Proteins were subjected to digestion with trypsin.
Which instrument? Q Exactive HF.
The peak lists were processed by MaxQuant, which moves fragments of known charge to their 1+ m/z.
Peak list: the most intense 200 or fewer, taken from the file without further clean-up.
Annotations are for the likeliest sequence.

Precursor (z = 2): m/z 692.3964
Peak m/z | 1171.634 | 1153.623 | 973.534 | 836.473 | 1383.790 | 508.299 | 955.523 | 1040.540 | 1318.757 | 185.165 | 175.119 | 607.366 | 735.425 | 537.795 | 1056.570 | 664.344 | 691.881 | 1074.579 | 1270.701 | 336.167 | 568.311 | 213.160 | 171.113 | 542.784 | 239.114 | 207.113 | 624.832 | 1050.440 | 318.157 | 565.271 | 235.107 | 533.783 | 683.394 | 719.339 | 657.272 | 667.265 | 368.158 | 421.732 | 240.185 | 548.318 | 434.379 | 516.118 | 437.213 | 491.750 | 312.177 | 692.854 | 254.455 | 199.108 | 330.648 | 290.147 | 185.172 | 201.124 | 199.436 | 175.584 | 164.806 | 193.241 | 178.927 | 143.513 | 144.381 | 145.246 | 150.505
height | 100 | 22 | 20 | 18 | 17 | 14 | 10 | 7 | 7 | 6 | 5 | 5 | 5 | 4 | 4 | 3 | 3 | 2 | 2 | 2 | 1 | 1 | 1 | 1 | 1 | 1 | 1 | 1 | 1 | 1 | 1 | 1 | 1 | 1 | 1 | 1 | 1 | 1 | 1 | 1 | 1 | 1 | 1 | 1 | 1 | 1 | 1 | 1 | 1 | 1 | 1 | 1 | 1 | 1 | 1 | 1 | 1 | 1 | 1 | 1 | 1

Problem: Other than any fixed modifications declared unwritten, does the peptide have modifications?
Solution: None.

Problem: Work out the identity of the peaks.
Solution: 171.113 [internal PT-CO], 175.119 [y1], 185.165 [a2], 199.108 [internal PT], 213.160 [b2], 239.114 [internal TH], 312.177 [y2], 318.157 [internal PTH-H2O], 336.167 [internal PTH], 437.213 [internal PTHT], 508.299 [y4], 537.795 [y9++], 548.318 [b5], 565.271 [internal PTHTQ], 607.366 [y5], 664.344 [internal PTHTQV], 683.394 [precursor-H2O++], 735.425 [y6], 836.473 [y7], 1056.570 [y9-H2O], 1074.579 [y9], 1153.623 [y10-H2O], 1171.634 [y10], 1270.701 [y11], 1383.790 [precursor]

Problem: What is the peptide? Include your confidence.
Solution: {"LVPTHTQVPVHR": "high"}

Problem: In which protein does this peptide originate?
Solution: Sorting nexin-18 (Snx18, Q91ZR2), residues 290 to 301.

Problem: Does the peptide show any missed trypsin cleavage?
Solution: It has none.

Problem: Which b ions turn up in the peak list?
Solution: b2 and b5.